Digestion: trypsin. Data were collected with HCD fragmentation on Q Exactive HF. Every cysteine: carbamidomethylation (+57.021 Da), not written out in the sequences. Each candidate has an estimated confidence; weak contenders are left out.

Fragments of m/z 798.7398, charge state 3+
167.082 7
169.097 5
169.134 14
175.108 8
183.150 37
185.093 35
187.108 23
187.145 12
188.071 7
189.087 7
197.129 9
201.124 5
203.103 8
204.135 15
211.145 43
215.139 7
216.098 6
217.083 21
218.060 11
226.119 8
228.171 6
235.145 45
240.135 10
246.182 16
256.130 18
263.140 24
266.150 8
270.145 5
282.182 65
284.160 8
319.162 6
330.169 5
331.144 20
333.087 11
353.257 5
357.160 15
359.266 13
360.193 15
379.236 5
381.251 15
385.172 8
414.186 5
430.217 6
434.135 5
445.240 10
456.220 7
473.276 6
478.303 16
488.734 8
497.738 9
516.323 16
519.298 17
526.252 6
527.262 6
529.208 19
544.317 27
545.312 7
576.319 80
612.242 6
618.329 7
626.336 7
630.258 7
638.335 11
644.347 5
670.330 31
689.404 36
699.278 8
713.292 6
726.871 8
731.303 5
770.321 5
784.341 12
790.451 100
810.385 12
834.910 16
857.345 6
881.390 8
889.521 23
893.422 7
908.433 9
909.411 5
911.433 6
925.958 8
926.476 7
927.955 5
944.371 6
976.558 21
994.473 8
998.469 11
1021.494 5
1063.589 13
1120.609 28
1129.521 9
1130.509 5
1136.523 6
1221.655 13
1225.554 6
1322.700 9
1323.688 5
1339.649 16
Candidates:
1. VYPLAPVCGDTTGSSVTLGCLVK | very strong, 99%
Modified residues: only the fixed ones
Precursor mass error: +0.2 ppm
Share of listed intensity explained: 51%
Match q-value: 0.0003
Neutral mass: 2393.198 Da
Cleavage: one end was not made by the enzyme
Labelled peaks: 228.171 = y2-H2O, 235.145 = a2, 246.182 = y2, 263.140 = b2, 282.182 = int(PLA), 331.144 = int(LGC), 333.087 = int(CGD), 357.160 = int(PVC), 359.266 = y3, 360.193 = b3, 379.236 = int(PLAP), 381.251 = int(LAPV), 430.217 = int(GCLV), 434.135 = int(CGDT), 473.276 = b4, 478.303 = int(PLAPV), 516.323 = a5, 519.298 = y4, 529.208 = int(PVCGD), 544.317 = b5, 576.319 = y5, 630.258 = int(PVCGDT), 638.335 = int(PLAPVC), 689.404 = y6, 790.451 = y7, 889.521 = y8, 925.958 = y18++, 976.558 = y9, 1063.589 = y10, 1120.609 = y11, 1221.655 = y12, 1322.700 = y13